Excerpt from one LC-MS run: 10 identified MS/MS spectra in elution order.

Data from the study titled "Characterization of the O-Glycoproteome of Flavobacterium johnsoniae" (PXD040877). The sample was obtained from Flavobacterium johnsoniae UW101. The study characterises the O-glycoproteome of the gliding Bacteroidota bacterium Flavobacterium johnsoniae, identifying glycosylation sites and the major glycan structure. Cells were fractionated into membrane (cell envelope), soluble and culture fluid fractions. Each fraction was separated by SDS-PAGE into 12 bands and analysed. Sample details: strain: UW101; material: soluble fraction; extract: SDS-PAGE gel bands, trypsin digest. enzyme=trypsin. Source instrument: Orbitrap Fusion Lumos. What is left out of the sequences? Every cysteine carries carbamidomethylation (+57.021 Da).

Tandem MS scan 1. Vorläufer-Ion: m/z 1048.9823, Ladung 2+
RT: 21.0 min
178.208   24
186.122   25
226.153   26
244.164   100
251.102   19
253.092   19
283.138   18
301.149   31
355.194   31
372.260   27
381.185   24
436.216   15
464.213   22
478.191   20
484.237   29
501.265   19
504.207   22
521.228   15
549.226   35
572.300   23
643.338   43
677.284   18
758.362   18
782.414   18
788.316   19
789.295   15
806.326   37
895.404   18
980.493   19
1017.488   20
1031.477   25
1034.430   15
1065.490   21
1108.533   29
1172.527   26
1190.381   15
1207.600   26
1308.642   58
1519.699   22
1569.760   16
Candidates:
1. GKDYNFTVENM[Oxidation]SAHDKPK (0.90)
Modified residues: oxidation on M11; Precursor error: -6.3 ppm; Matched intensity: 47%; Protein match: Outermembrane protein (Fjoh_3514, A5FE38); Neutral mass: 2095.950 Da
Annotated peaks:
178.208   24 n/a
186.122   25 b2
226.153   26 y2-H2O
244.164   100 y2
251.102   19 n/a
253.092   19 n/a
283.138   18 b3-H2O
301.149   31 b3
355.194   31 n/a
372.260   27 y3
381.185   24 internal HDK
436.216   15 a4
464.213   22 b4
478.191   20 n/a
484.237   29 n/a
501.265   19 n/a
504.207   22 n/a
521.228   15 n/a
549.226   35 n/a
572.300   23 n/a
643.338   43 n/a
677.284   18 n/a
758.362   18 n/a
782.414   18 y7
788.316   19 n/a
789.295   15 n/a
806.326   37 n/a
895.404   18 n/a
980.493   19 n/a
1017.488   20 n/a
1031.477   25 n/a
1034.430   15 n/a
1065.490   21 n/a
1108.533   29 y10-CH4SO
1172.527   26 y10
1190.381   15 n/a
1207.600   26 y11-CH4SO
1308.642   58 y12-CH4SO
1519.699   22 y13
1569.760   16 y14-CH4SO

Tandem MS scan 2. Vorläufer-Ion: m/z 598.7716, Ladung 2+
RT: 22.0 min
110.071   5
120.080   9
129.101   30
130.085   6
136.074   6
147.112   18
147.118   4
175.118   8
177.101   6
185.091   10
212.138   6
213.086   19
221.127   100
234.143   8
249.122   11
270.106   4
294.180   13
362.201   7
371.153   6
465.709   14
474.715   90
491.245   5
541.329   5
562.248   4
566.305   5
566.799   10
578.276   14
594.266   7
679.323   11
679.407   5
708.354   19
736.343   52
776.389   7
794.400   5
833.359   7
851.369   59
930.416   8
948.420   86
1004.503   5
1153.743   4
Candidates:
1. TFPDGTSEQSK (0.99)
Modified residues: none; Precursor error: -5.9 ppm; Matched intensity: 82%; Protein match: Anthranilate synthase component 1 (Fjoh_4890, A5FA83); Neutral mass: 1195.529 Da
Annotated peaks:
110.071   5 n/a
120.080   9 imm(F)
129.101   30 y1-H2O
130.085   6 y1-NH3
136.074   6 n/a
147.112   18 y1
147.118   4 n/a
175.118   8 n/a
177.101   6 n/a
185.091   10 internal PD-CO
212.138   6 n/a
213.086   19 internal PD
221.127   100 a2
234.143   8 y2
249.122   11 b2
270.106   4 internal PDG
294.180   13 n/a
362.201   7 y3
371.153   6 internal PDGT
465.709   14 y9-H2O++
474.715   90 y9++
491.245   5 y4
541.329   5 n/a
562.248   4 n/a
566.305   5 n/a
566.799   10 n/a
578.276   14 y5
594.266   7 n/a
679.323   11 y6
679.407   5 n/a
708.354   19 n/a
736.343   52 y7
776.389   7 n/a
794.400   5 n/a
833.359   7 y8-H2O
851.369   59 y8
930.416   8 y9-H2O
948.420   86 y9
1004.503   5 n/a
1153.743   4 n/a

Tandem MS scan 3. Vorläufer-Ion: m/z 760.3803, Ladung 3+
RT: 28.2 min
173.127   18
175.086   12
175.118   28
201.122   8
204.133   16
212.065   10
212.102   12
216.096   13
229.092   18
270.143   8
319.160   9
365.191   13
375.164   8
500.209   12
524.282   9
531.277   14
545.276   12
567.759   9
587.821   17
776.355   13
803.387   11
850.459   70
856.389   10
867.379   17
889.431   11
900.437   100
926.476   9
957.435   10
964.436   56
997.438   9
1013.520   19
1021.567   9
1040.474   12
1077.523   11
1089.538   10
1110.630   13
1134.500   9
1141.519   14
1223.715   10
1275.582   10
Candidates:
1. KRPSM[Oxidation]VPNYIIPSESEM[Oxidation]LR (0.90)
Modified residues: oxidation on M5 and oxidation on M17; Precursor error: -11.4 ppm; Matched intensity: 42%; Protein match: Transcriptional regulator, LysR family (Fjoh_0758, A5FLW8); Neutral mass: 2278.119 Da
Annotated peaks:
173.127   18 n/a
175.086   12 n/a
175.118   28 y1
201.122   8 n/a
204.133   16 n/a
212.065   10 n/a
212.102   12 n/a
216.096   13 n/a
229.092   18 n/a
270.143   8 n/a
319.160   9 n/a
365.191   13 n/a
375.164   8 internal PNY
500.209   12 n/a
524.282   9 n/a
531.277   14 n/a
545.276   12 b9++
567.759   9 n/a
587.821   17 n/a
776.355   13 n/a
803.387   11 y7-CH4SO
850.459   70 n/a
856.389   10 n/a
867.379   17 y7
889.431   11 n/a
900.437   100 y8-CH4SO
926.476   9 b8
957.435   10 n/a
964.436   56 y8
997.438   9 n/a
1013.520   19 y9-CH4SO
1021.567   9 n/a
1040.474   12 n/a
1077.523   11 y9
1089.538   10 b9
1110.630   13 n/a
1134.500   9 n/a
1141.519   14 n/a
1223.715   10 n/a
1275.582   10 n/a

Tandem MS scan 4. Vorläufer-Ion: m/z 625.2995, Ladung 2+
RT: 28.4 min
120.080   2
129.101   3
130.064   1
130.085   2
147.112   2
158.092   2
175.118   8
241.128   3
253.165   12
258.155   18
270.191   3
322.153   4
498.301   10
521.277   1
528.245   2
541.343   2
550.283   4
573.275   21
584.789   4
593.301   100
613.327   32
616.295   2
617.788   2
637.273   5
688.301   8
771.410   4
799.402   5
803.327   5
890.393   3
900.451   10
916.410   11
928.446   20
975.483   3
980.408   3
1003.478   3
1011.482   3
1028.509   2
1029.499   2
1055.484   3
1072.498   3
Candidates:
1. IRIDDWEM[Oxidation]R (0.99)
Modified residues: oxidation on M8; Precursor error: -6.1 ppm; Matched intensity: 86%; Protein match: Enoyl-[acyl-carrier-protein] reductase [NADH] (fabV, A5FE91); Neutral mass: 1248.584 Da
Annotated peaks:
120.080   2 n/a
129.101   3 n/a
130.064   1 n/a
130.085   2 n/a
147.112   2 n/a
158.092   2 y1-NH3
175.118   8 y1
241.128   3 n/a
253.165   12 b2-NH3
258.155   18 y2-CH4SO
270.191   3 b2
322.153   4 y2
498.301   10 b4
521.277   1 n/a
528.245   2 n/a
541.343   2 n/a
550.283   4 n/a
573.275   21 y4-CH4SO
584.789   4 n/a
593.301   100 parent-CH4SO++
613.327   32 b5
616.295   2 parent-H2O++
617.788   2 n/a
637.273   5 y4
688.301   8 y5-CH4SO
771.410   4 a6
799.402   5 b6
803.327   5 y6-CH4SO
890.393   3 n/a
900.451   10 a7
916.410   11 y7-CH4SO
928.446   20 b7
975.483   3 n/a
980.408   3 y7
1003.478   3 n/a
1011.482   3 b8-CH4SO
1028.509   2 n/a
1029.499   2 n/a
1055.484   3 n/a
1072.498   3 n/a

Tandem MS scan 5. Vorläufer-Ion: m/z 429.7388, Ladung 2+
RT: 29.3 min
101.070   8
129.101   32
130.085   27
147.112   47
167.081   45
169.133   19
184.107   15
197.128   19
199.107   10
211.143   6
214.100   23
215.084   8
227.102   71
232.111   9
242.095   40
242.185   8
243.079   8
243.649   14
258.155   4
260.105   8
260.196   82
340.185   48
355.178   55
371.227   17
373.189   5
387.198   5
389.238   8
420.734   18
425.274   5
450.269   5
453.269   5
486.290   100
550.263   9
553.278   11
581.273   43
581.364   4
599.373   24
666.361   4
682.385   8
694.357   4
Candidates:
1. QMLPEIK (0.99)
Modified residues: none; Precursor error: -5.8 ppm; Matched intensity: 79%; Protein match: Chorismate synthase (aroC, A5FB38); Neutral mass: 857.463 Da
Annotated peaks:
101.070   8 a1
129.101   32 y1-H2O
130.085   27 y1-NH3
147.112   47 y1
167.081   45 n/a
169.133   19 n/a
184.107   15 n/a
197.128   19 n/a
199.107   10 internal PE-CO
211.143   6 internal LP
214.100   23 n/a
215.084   8 n/a
227.102   71 internal PE
232.111   9 a2
242.095   40 b2-H2O
242.185   8 y2-H2O
243.079   8 b2-NH3
243.649   14 y4++
258.155   4 n/a
260.105   8 b2
260.196   82 y2
340.185   48 internal LPE
355.178   55 b3-H2O
371.227   17 y3-H2O
373.189   5 b3
387.198   5 n/a
389.238   8 y3
420.734   18 parent-H2O++
425.274   5 n/a
450.269   5 n/a
453.269   5 internal LPEI
486.290   100 y4
550.263   9 n/a
553.278   11 n/a
581.273   43 b5-H2O
581.364   4 y5-H2O
599.373   24 y5
666.361   4 n/a
682.385   8 n/a
694.357   4 b6-H2O

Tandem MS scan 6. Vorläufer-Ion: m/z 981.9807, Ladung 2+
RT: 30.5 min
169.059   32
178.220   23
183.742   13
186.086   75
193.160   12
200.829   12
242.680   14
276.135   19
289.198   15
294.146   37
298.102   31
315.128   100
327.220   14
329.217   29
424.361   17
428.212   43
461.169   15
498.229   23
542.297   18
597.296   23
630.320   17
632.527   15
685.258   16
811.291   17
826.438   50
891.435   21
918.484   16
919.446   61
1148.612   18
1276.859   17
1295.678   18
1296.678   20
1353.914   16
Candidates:
1. GQELIEQM[Oxidation]KPVWDVM[Oxidation]K (0.90)
Modified residues: oxidation on M8 and oxidation on M15; Precursor error: -6.2 ppm; Matched intensity: 42%; Protein match: Transcriptional regulator, MarR family (Fjoh_4032, A5FCN1); Neutral mass: 1961.947 Da
Annotated peaks:
169.059   32 b2-NH3
178.220   23 n/a
183.742   13 n/a
186.086   75 b2
193.160   12 n/a
200.829   12 n/a
242.680   14 n/a
276.135   19 n/a
289.198   15 n/a
294.146   37 y2
298.102   31 b3-NH3
315.128   100 b3
327.220   14 n/a
329.217   29 y3-CH4SO
424.361   17 n/a
428.212   43 b4
461.169   15 n/a
498.229   23 n/a
542.297   18 n/a
597.296   23 n/a
630.320   17 y5-CH4SO
632.527   15 n/a
685.258   16 n/a
811.291   17 n/a
826.438   50 n/a
891.435   21 n/a
918.484   16 n/a
919.446   61 n/a
1148.612   18 n/a
1276.859   17 n/a
1295.678   18 n/a
1296.678   20 n/a
1353.914   16 n/a

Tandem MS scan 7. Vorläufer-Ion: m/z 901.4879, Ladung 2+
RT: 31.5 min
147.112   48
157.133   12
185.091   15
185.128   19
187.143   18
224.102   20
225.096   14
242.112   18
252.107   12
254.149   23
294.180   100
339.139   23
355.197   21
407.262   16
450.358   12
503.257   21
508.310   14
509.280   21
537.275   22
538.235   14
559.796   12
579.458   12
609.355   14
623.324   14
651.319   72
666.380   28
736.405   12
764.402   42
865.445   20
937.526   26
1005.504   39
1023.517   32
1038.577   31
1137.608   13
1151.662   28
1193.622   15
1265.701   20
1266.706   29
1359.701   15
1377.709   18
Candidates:
1. IAQSHNITGTIGTTIFK (0.99)
Modified residues: none; Precursor error: -6.7 ppm; Matched intensity: 81%; Protein match: SusC-like TonB-dependent receptor (Fjoh_2431, A5FH56); Neutral mass: 1800.961 Da
Annotated peaks:
147.112   48 y1
157.133   12 a2
185.091   15 n/a
185.128   19 b2
187.143   18 n/a
224.102   20 n/a
225.096   14 internal SH
242.112   18 n/a
252.107   12 internal HN
254.149   23 n/a
294.180   100 y2
339.139   23 internal SHN
355.197   21 n/a
407.262   16 y3
450.358   12 n/a
503.257   21 b10-H2O++
508.310   14 y4
509.280   21 a5
537.275   22 b5
538.235   14 n/a
559.796   12 b11-H2O++
579.458   12 n/a
609.355   14 y5
623.324   14 a6
651.319   72 b6
666.380   28 y6
736.405   12 a7
764.402   42 b7
865.445   20 b8
937.526   26 y9
1005.504   39 b10-H2O
1023.517   32 b10
1038.577   31 y10
1137.608   13 n/a
1151.662   28 y11
1193.622   15 b12
1265.701   20 y12
1266.706   29 y12 isotope
1359.701   15 n/a
1377.709   18 b14-H2O

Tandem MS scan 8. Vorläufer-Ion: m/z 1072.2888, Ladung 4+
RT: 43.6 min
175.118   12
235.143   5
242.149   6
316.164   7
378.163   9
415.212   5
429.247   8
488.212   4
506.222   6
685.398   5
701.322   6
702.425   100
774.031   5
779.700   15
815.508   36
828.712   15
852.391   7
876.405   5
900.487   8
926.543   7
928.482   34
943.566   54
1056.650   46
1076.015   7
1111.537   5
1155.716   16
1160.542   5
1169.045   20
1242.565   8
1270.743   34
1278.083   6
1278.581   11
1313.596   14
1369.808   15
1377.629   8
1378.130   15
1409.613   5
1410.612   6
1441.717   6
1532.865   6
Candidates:
1. KVSETFHVPTVTDIHTNEDADM[Oxidation]AAQYVDVLQIPAFLVR (0.90)
Modified residues: oxidation on M22; Precursor error: -2.4 ppm; Matched intensity: 94%; Protein match: 3-deoxy-8-phosphooctulonate synthase (Fjoh_3513, A5FE37); Neutral mass: 4285.126 Da
Annotated peaks:
175.118   12 y1
235.143   5 n/a
242.149   6 internal LQ
316.164   7 internal PAF
378.163   9 internal ETF
415.212   5 b7++
429.247   8 internal IPAF
488.212   4 n/a
506.222   6 internal QYVD
685.398   5 y6-NH3
701.322   6 n/a
702.425   100 y6
774.031   5 n/a
779.700   15 b21+++
815.508   36 y7
828.712   15 b22+++
852.391   7 b23+++
876.405   5 n/a
900.487   8 a8
926.543   7 y8-NH3
928.482   34 b8
943.566   54 y8
1056.650   46 y9
1076.015   7 b19++
1111.537   5 b20++
1155.716   16 y10
1160.542   5 b21-NH3++
1169.045   20 b21++
1242.565   8 b22++
1270.743   34 y11
1278.083   6 b23++
1278.581   11 b23++ isotope
1313.596   14 b24++
1369.808   15 y12
1377.629   8 b25++
1378.130   15 b25++ isotope
1409.613   5 n/a
1410.612   6 n/a
1441.717   6 b13
1532.865   6 y13

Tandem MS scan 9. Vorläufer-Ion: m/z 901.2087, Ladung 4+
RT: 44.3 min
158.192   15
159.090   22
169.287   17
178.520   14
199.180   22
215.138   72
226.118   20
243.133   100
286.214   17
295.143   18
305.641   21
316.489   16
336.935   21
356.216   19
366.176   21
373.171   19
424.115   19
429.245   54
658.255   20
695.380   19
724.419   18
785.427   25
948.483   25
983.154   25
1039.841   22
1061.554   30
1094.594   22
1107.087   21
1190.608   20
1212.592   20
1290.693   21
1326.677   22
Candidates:
1. ELILWDGSCVVHEAFSLDKLVEIYNKNPNAK (0.90)
Modified residues: only the fixed ones; Precursor error: -6.4 ppm; Matched intensity: 51%; Protein match: Quinolinate synthase (nadA, A5FCK1); Neutral mass: 3600.806 Da
Annotated peaks:
158.192   15 n/a
159.090   22 imm(W)
169.287   17 n/a
178.520   14 n/a
199.180   22 n/a
215.138   72 a2
226.118   20 n/a
243.133   100 b2
286.214   17 n/a
295.143   18 n/a
305.641   21 n/a
316.489   16 n/a
336.935   21 n/a
356.216   19 b3
366.176   21 internal VHE
373.171   19 n/a
424.115   19 n/a
429.245   54 y4
658.255   20 n/a
695.380   19 n/a
724.419   18 n/a
785.427   25 y7
948.483   25 y8
983.154   25 y26+++
1039.841   22 n/a
1061.554   30 y9
1094.594   22 n/a
1107.087   21 n/a
1190.608   20 y10
1212.592   20 n/a
1290.693   21 n/a
1326.677   22 n/a

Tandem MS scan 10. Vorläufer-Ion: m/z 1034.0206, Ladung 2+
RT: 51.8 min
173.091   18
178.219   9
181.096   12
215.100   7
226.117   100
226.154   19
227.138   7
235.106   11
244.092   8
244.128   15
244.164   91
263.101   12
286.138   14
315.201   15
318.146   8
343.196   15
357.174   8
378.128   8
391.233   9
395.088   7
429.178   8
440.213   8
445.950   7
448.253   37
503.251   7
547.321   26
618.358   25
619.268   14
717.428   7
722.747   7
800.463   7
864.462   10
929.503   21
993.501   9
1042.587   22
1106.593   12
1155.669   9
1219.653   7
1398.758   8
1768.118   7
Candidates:
1. ATAVDFDQLLEM[Oxidation]VAVGFPK (0.99)
Modified residues: oxidation on M12; Precursor error: -6.2 ppm; Matched intensity: 88%; Protein match: tRNA-2-methylthio-N(6)-dimethylallyladenosine synthase (miaB, A5FIU2); Neutral mass: 2066.027 Da
Annotated peaks:
173.091   18 b2
178.219   9 n/a
181.096   12 n/a
215.100   7 internal VD
226.117   100 b3-H2O
226.154   19 y2-H2O
227.138   7 y2-NH3
235.106   11 internal DF-CO
244.092   8 internal DQ
244.128   15 b3
244.164   91 y2
263.101   12 internal DF
286.138   14 internal AVD
315.201   15 a4
318.146   8 internal M[Oxidation]VA
343.196   15 b4
357.174   8 internal DQL
378.128   8 internal DFD
391.233   9 y3
395.088   7 n/a
429.178   8 n/a
440.213   8 b5-H2O
445.950   7 n/a
448.253   37 y4
503.251   7 internal LLEM[Oxidation]
547.321   26 y5
618.358   25 y6
619.268   14 n/a
717.428   7 y7
722.747   7 n/a
800.463   7 y8-CH4SO
864.462   10 y8
929.503   21 y9-CH4SO
993.501   9 y9
1042.587   22 y10-CH4SO
1106.593   12 y10
1155.669   9 y11-CH4SO
1219.653   7 n/a
1398.758   8 y13-CH4SO
1768.118   7 n/a